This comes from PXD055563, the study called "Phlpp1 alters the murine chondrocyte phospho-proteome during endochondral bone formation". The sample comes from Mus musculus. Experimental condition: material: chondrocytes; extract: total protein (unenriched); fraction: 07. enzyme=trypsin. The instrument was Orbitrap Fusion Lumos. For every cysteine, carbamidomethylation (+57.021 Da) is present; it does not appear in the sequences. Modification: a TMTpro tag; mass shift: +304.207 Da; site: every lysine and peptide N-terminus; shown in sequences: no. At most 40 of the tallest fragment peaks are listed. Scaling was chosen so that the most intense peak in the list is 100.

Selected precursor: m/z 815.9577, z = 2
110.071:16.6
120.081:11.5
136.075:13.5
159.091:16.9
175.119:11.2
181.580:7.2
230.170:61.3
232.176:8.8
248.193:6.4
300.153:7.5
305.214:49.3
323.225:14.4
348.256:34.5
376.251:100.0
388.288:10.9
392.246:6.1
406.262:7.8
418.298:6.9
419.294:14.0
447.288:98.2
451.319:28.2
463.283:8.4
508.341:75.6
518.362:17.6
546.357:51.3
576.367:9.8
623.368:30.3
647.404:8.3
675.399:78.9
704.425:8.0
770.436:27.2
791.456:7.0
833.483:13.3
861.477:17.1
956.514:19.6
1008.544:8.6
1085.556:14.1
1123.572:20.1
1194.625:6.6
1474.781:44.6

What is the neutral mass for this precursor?
With 1.00728 as the proton mass, (m/z − 1.00728) × 2 = 1629.901 Da.

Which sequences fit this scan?
AAVEWFDGK
P(correct): 0.99

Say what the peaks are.
b1+ at 376.251, b2+ at 447.288, b4+ at 675.399, y2+ at 508.341, b3+ at 546.357, intact tag at 305.214, a1+ at 348.256, y3+ at 623.368, y1+ at 451.319, y4+ at 770.436, b7+ at 1123.572, y5+ at 956.514, a3+ at 518.362, b5+ at 861.477, imm(W) at 159.091, y6+ at 1085.556, a2+ at 419.294, a5+ at 833.483, imm(F) at 120.081, b6+ at 1008.544, a4+ at 647.404, int. AVE at 300.153

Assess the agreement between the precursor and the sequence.
Against the calculated m/z of 815.9579, the error is -0.2 ppm.

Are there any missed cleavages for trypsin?
None.

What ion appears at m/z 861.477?
m/z 861.477 = b5+; the first 5 residues (AAVEW), charge 1+.

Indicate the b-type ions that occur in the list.
b1, b2, b3, b4, b5, b6 and b7.